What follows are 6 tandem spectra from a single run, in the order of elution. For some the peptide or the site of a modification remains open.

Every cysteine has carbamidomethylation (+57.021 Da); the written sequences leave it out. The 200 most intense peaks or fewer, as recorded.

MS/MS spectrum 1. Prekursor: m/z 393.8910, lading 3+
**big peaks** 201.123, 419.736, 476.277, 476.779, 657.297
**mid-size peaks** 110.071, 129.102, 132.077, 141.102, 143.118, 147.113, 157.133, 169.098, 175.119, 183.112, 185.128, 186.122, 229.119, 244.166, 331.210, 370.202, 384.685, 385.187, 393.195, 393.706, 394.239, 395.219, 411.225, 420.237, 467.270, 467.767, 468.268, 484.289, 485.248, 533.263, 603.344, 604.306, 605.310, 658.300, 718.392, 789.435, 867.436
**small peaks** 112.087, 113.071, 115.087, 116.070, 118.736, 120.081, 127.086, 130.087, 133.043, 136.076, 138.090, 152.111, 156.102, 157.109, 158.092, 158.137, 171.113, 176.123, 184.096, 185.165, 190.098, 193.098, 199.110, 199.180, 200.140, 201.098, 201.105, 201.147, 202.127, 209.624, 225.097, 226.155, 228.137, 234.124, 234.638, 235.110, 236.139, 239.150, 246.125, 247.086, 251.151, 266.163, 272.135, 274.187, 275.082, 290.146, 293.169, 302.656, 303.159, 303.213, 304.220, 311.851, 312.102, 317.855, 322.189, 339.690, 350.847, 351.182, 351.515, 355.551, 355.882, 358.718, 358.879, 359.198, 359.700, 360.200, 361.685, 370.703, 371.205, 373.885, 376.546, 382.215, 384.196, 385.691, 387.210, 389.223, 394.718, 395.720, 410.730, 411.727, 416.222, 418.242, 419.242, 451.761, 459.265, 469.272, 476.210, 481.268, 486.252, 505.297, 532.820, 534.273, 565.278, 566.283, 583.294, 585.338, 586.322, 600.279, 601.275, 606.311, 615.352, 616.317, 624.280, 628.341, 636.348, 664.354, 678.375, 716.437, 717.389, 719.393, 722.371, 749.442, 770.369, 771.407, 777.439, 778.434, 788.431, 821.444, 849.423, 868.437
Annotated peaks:
175.119,y1 +R
274.187,y2 +V
331.210,y3 +G
468.268,y4 +H
234.638,y4²⁺
583.294,y5 +D
370.202,y6²⁺ +R
419.736,y7²⁺ +V
476.277,y8²⁺ +I
317.855,y8³⁺
532.820,y9²⁺ +L
355.551,y9³⁺
229.119,b2 +DL
157.109,y1-H2O
158.092,y1-NH3
565.278,y5-H2O
722.371,y6-NH3
361.685,y6-NH3²⁺
821.444,y7-NH3
410.730,y7-H2O²⁺
411.225,y7-NH3²⁺
467.270,y8-H2O²⁺
467.767,y8-NH3²⁺
416.222,b7-H2O²⁺
201.123,a2
272.135,internal RD
371.205,internal VRD
484.289,internal IVRD
110.071,imm(H)
112.087,imm(R-NH3)
176.123,y1 M+1
202.127,a2 M+1
355.882,y9³⁺ M+1
370.703,y6²⁺ M+1
411.727,y7-NH3²⁺ M+1
420.237,y7²⁺ M+1
469.272,y4 M+1
476.779,y8²⁺ M+1
Best match: DLIVRDHGVR (prob. 99%)
Probable second peptide in the scan: NCLALADDRK/3 at m/z 392.53, with y1 147.113, b2 275.082, y2 303.213, y3 418.242, y5 604.306, y6 717.389, y7 788.431

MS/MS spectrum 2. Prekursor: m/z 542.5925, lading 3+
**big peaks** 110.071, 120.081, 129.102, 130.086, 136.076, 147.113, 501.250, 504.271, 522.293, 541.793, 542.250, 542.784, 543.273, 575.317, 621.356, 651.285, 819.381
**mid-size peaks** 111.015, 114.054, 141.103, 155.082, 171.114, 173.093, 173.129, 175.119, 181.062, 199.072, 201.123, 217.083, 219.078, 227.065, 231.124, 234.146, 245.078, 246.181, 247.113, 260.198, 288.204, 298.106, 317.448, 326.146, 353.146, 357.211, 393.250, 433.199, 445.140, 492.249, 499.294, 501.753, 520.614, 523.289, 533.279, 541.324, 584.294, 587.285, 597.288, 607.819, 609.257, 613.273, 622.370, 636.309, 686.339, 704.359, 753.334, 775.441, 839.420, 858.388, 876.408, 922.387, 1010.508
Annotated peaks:
175.119,y1 +R
288.204,y2 +L
504.271,y4 +SE
575.317,y5 +A
704.359,y6 +E
819.381,y7 +D
876.408,y8 +G
651.285,b5
326.146,b5²⁺
858.388,y8-H2O
587.285,b5-CH4SO
Best match: KM[Oxidation]DLM[Oxidation]VGDEASELR (prob. 90%)

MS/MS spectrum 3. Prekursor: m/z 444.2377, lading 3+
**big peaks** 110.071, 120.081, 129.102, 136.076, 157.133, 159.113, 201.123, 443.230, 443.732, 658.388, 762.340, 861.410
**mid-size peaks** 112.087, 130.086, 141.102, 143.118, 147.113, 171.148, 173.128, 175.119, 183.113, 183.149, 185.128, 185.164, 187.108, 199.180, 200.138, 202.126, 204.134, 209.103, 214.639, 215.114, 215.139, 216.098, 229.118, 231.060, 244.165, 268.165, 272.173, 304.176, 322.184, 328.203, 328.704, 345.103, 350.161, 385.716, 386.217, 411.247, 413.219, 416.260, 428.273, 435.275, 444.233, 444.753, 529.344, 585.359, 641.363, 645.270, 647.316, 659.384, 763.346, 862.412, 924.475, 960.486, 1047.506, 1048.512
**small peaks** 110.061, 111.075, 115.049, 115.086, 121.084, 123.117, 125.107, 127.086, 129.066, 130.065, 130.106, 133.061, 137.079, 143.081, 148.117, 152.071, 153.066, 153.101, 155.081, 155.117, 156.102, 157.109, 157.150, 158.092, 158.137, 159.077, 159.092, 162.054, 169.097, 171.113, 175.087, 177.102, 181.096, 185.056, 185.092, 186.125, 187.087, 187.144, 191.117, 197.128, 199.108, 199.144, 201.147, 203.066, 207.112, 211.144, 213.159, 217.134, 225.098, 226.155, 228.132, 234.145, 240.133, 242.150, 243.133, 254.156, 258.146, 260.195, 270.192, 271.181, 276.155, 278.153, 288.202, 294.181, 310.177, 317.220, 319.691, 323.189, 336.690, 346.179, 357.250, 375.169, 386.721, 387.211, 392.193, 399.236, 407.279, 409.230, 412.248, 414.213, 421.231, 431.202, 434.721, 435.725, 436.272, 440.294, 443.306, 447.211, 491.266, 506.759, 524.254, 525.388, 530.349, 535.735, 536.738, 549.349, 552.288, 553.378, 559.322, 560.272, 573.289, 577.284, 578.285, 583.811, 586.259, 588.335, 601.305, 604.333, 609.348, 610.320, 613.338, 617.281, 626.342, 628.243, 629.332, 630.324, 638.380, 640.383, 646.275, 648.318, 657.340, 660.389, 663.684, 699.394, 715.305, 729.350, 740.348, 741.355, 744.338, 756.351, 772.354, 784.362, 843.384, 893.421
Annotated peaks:
147.113,y1 +K
276.155,y2 +E
413.219,y3 +H
207.112,y3²⁺
560.272,y4 +F
647.316,y5 +S
762.340,y6 +D
861.410,y7 +V
431.202,y7²⁺
960.486,y8 +V
1047.506,y9 +S
524.254,y9²⁺
630.324,y11²⁺ +LV
185.128,b2 +AL
129.102,y1-H2O
130.086,y1-NH3
258.146,y2-H2O
744.338,y6-H2O
843.384,y7-H2O
157.133,a2
110.071,imm(H)
120.081,imm(F)
111.075,imm(H) M+1
121.084,imm(F) M+1
130.106,y1-H2O M+1
148.117,y1 M+1
158.137,a2 M+1
648.318,y5 M+1
763.346,y6 M+1
862.412,y7 M+1
1048.512,y9 M+1
Best match: ALVSVVDSFHEK (prob. 99%)

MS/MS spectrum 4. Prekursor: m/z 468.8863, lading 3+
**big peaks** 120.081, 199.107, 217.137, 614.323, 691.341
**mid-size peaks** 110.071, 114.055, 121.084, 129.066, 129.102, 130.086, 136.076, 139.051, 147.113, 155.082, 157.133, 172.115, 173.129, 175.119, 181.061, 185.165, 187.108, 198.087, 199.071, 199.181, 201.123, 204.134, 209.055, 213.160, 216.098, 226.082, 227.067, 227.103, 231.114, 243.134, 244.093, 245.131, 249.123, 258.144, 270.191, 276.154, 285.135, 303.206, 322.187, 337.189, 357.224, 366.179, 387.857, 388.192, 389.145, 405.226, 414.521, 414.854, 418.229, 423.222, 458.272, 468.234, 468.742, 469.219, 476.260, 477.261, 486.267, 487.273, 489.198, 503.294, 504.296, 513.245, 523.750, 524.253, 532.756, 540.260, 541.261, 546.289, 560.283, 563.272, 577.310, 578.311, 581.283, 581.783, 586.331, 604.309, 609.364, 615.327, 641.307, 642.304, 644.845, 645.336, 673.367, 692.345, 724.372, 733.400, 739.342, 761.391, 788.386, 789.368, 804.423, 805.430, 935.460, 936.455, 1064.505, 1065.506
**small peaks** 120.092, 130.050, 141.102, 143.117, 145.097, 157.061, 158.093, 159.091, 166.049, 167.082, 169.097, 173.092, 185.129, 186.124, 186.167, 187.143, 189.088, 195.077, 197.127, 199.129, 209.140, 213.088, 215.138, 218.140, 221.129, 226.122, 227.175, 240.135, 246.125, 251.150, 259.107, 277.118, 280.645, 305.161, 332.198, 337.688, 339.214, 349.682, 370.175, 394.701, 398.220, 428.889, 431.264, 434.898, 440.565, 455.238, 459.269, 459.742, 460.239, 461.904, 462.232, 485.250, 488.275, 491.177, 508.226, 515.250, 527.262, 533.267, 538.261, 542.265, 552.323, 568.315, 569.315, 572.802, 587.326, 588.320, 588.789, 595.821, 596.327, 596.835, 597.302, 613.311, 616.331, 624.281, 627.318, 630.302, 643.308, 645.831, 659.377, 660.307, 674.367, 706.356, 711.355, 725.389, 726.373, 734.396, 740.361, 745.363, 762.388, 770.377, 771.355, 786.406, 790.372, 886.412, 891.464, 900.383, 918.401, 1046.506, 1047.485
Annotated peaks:
147.113,y1 +K
276.154,y2 +E
423.222,y3 +F
560.283,y4 +H
280.645,y4²⁺
673.367,y5 +L
337.189,y5²⁺
788.386,y6 +D
394.701,y6²⁺
935.460,y7 +F
1064.505,y8 +E
532.756,y8²⁺
581.283,y9²⁺ +P
387.857,y9³⁺
244.093,b2 +EN
129.102,y1-H2O
130.086,y1-NH3
258.144,y2-H2O
770.377,y6-H2O
1046.506,y8-H2O
1047.485,y8-NH3
523.750,y8-H2O²⁺
226.082,b2-H2O
227.067,b2-NH3
216.098,a2
366.179,internal DLH
398.220,internal LHF
489.198,internal PEFD
513.245,internal FDLH
527.262,internal LHFE
739.342,internal PEFDLH
110.071,imm(H)
120.081,imm(F)
121.084,imm(F) M+1
337.688,y5²⁺ M+1
388.192,y9³⁺ M+1
524.253,y8-H2O²⁺ M+1
581.783,y9²⁺ M+1
674.367,y5 M+1
1065.506,y8 M+1
Best match: ENPEFDLHFEK (prob. 99%)
Probable second peptide in the scan: RISEQFTAM[Oxidation]FR/3 at m/z 467.90, with y1 175.119, b2 270.191, y2 322.187, b3 357.224, y3 469.219, b4 486.267, y4 540.260, b5 614.323, y5 641.307, b6 761.391

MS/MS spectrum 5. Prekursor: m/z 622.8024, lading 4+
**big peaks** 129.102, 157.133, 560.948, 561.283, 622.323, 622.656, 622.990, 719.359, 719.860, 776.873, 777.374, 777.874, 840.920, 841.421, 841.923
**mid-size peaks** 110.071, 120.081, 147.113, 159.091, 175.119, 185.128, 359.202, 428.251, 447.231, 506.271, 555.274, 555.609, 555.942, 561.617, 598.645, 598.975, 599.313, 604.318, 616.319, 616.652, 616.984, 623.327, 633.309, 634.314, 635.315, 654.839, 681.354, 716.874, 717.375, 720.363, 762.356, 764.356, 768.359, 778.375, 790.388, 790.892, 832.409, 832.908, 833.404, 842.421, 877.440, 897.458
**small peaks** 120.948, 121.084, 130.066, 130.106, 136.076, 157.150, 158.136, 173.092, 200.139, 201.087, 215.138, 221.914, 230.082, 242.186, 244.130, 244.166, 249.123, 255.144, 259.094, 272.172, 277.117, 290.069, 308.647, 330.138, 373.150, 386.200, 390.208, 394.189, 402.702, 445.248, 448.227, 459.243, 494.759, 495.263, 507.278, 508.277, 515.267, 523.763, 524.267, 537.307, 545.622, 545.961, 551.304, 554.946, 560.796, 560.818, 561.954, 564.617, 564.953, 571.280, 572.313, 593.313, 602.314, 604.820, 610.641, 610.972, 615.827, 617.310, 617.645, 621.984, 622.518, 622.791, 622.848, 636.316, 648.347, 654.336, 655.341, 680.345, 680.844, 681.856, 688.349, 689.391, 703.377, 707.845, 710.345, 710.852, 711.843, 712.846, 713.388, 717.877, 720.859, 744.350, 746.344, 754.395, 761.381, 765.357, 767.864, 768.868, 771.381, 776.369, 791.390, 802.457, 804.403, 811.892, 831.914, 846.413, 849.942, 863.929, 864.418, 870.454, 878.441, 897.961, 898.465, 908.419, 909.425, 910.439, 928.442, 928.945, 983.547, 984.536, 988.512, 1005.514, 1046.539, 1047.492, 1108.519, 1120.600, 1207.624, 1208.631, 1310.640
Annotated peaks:
175.119,y1 +R
390.208,y3 +SQ
447.231,y4 +G
633.309,y5 +W
762.356,y6 +E
909.425,y7 +F
515.267,b4
771.381,b8
386.200,b8²⁺
870.454,b9 +V
983.547,b10 +L
1120.600,b11 +H
560.796,b11²⁺
1207.624,b12 +S
604.318,b12²⁺
681.354,b14²⁺ +PG
716.874,b15²⁺ +A
790.388,b16²⁺ +M[Oxidation]
863.929,b17²⁺ +F
928.442,b18²⁺ +E
308.647,y5-NH3²⁺
744.350,y6-H2O
110.071,imm(H)
120.081,imm(F)
159.091,imm(W)
121.084,imm(F) M+1
604.820,b12²⁺ M+1
634.314,y5 M+1
681.856,b14²⁺ M+1
717.375,b15²⁺ M+1
717.877,b15²⁺ M+2
790.892,b16²⁺ M+1
791.390,b16²⁺ M+2
928.945,b18²⁺ M+1
1208.631,b12 M+1
Best match: NFRPAGGAVLHSPGAM[Oxidation]FEWGSQR (prob. 99%)
Probable second peptide in the scan: ALKDERFQLEEFSPR/3 at m/z 622.32, with b2 185.128, y2 272.172, y3 359.202, b4 428.251, y4 506.271, y5 635.315, b6 713.388, y6 764.356, y7 877.440, b8 988.512

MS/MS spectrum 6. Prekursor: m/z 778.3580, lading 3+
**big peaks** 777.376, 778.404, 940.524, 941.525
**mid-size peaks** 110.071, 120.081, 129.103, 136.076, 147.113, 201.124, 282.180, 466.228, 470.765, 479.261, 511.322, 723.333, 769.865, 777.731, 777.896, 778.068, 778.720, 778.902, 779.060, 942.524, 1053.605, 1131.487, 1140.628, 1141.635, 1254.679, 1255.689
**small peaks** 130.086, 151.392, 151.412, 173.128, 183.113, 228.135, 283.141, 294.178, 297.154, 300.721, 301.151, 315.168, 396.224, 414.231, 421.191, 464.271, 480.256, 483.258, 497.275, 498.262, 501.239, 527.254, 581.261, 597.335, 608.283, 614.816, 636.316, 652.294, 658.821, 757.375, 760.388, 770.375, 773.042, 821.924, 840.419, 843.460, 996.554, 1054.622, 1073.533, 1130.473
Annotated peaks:
147.113,y1 +K
294.178,y2 +F
466.228,y4 +GD
581.261,y5 +D
652.294,y6 +A
723.333,y7 +A
1131.487,y10 +NYM
658.821,b11²⁺
129.103,y1-H2O
130.086,y1-NH3
501.239,b8-NH3²⁺
120.081,imm(F)
136.076,imm(Y)
Best match: FPNRLNM[Oxidation]EAINYMAADGDFK (prob. 80%) or FPNRLNMEAINYM[Oxidation]AADGDFK (prob. 10%)
Positional isomers that this scan does not fully resolve.

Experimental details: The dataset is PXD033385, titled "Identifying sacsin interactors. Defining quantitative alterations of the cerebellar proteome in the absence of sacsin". The study's record names Homo sapiens and Mus musculus. The sample: strain: C57BL/6; material: cerebellum; genotype: Sacs knockout; extract: whole tissue lysate (8 M urea); method: Orbitrap Exploris 480. The proteins had been digested by trypsin. Acquired with HCD fragmentation.